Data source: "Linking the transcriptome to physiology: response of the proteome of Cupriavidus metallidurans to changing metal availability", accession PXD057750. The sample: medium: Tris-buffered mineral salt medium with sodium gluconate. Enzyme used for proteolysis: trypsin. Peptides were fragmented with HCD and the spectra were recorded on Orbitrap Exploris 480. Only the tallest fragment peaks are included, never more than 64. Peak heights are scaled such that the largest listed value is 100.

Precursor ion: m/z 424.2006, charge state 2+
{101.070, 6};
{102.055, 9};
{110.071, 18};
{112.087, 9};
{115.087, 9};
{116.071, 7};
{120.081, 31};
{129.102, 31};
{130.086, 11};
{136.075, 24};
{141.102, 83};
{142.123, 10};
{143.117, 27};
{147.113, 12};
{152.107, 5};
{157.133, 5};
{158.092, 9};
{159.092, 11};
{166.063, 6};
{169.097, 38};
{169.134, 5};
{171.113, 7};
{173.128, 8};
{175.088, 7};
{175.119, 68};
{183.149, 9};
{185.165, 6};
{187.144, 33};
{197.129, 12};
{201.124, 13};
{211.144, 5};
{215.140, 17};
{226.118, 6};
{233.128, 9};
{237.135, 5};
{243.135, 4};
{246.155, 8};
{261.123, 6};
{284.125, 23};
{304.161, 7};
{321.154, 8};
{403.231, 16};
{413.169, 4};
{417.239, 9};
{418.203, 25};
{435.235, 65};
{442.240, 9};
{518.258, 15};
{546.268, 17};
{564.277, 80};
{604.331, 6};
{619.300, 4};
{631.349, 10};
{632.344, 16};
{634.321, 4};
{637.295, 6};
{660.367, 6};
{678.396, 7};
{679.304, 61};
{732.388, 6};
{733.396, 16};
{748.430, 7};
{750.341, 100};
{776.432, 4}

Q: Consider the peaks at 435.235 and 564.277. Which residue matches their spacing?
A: The residue matching the gap of 129.042 is glutamate (E), residue mass 129.043.

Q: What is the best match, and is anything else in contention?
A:
* PADEPYR [secure, 98%]

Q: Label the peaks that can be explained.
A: immonium E = 102.055, immonium R-NH3 = 112.087, immonium Y = 136.075, a2 = 141.102, y1-NH3 = 158.092, b2 = 169.097, y1 = 175.119, int(PY-CO) = 233.128, int(PY) = 261.123, b3 = 284.125, y2-NH3 = 321.154, b4 = 413.169, y3 = 435.235, y4-H2O = 546.268, y4 = 564.277, y5 = 679.304, y6 = 750.341

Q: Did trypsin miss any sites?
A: It has none.

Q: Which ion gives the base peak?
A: m/z 750.341 is assigned as y6, that is, the last 6 residues (ADEPYR), charge 1+.

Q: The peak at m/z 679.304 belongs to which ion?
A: m/z 679.304 is labelled y5, which refers to the last 5 residues (DEPYR), charge 1+.